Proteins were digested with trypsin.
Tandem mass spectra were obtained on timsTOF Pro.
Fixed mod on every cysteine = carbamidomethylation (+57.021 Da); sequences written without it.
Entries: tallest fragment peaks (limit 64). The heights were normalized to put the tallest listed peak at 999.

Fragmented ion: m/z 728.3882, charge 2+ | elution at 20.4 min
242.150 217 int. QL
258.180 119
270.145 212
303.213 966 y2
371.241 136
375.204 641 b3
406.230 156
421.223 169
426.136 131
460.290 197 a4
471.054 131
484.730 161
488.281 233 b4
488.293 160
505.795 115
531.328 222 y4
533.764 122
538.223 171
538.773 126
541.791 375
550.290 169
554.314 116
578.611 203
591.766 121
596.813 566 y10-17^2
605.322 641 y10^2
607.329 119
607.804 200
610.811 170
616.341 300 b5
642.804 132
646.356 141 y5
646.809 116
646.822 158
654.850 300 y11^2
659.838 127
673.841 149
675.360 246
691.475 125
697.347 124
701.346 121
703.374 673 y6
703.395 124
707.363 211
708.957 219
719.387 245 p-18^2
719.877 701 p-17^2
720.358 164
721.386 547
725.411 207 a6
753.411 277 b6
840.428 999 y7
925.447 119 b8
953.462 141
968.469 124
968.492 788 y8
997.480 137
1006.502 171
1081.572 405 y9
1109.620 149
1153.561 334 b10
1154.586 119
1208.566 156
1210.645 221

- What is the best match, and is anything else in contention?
  FVQLQHGDIDKR
Confidence: 0.99